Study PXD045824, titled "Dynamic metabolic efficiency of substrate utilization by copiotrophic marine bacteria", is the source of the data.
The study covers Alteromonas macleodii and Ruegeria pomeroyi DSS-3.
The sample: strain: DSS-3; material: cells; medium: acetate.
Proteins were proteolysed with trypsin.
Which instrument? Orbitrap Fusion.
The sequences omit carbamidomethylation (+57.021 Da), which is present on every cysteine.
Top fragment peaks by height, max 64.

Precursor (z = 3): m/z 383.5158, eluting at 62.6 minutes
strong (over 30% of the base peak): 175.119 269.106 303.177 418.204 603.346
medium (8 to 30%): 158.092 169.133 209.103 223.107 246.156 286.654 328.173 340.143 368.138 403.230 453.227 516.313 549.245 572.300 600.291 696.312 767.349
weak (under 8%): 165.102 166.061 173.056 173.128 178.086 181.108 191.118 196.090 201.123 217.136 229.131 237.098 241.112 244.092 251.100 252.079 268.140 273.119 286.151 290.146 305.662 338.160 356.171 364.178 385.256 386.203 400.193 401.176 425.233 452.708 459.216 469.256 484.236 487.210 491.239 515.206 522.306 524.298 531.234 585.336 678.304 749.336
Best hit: LMHAFMDGAR
Posterior probability: 0.99
Monoisotopic mass: 1147.5267 Da
Mass error: -1.0 ppm
Explained intensity: 67%
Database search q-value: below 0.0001
Precursor neutral mass: 1147.526 Da
Stretches of unproven order: L1-M2
Assignments: y1-NH3 at 158.092, internal DG at 173.056, y1 at 175.119, internal HA-CO at 181.108, internal HA at 209.103, a2 at 217.136, y2-NH3 at 229.131, internal MH-CO at 241.112, internal DGA at 244.092, y2 at 246.156, internal MH at 269.106, y3-NH3 at 286.151, y3 at 303.177, y6-NH3(2+) at 340.143, internal HAF at 356.171, b3-H2O at 364.178, y4-H2O at 400.193, y4-NH3 at 401.176, y4 at 418.204, a4 at 425.233, y8(2+) at 452.708, b4 at 453.227, internal MHAF at 487.210, y5-H2O at 531.234, y5 at 549.245, a5 at 572.300, b5 at 600.291, y6-H2O at 678.304, y6 at 696.312, y7-H2O at 749.336, y7 at 767.349